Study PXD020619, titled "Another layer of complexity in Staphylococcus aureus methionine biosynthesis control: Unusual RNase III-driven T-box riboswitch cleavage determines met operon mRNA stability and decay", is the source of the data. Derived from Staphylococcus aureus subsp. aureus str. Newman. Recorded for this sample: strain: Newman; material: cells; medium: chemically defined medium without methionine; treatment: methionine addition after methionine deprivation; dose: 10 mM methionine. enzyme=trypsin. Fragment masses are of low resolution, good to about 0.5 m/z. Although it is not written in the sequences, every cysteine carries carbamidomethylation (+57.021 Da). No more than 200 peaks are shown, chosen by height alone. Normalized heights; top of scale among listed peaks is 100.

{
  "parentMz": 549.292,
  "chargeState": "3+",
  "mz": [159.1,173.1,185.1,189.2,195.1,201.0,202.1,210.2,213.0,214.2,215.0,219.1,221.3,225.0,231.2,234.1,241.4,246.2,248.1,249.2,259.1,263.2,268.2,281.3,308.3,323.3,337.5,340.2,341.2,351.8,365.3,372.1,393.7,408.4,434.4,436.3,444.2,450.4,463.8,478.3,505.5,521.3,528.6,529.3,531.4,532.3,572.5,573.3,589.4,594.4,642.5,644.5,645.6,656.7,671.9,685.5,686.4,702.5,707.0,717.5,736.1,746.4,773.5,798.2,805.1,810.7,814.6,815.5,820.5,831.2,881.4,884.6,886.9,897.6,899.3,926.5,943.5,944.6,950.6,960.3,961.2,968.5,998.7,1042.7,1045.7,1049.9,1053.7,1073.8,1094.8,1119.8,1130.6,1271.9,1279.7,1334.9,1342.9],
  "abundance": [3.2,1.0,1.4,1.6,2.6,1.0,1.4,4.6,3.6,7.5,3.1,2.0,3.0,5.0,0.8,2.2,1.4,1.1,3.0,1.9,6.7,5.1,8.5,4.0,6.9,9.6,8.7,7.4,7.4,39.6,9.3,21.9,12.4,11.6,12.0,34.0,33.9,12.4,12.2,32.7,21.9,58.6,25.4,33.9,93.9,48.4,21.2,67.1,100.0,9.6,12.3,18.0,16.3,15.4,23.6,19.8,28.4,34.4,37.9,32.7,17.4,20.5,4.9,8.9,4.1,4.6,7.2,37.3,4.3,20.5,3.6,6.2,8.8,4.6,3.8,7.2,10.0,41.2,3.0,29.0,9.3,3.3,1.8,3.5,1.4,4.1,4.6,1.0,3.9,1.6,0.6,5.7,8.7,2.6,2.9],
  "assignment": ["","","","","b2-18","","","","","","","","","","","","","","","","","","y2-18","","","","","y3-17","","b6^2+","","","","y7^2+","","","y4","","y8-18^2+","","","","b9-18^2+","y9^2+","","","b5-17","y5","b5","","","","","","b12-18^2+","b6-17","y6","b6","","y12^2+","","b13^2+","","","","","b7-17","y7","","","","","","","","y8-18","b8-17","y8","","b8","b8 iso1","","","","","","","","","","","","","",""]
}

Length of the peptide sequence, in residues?
Length: 14 residues.

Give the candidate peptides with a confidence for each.
* VIYNVIEEIESAMK(+8.01) - 0.99

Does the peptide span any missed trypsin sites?
There are none.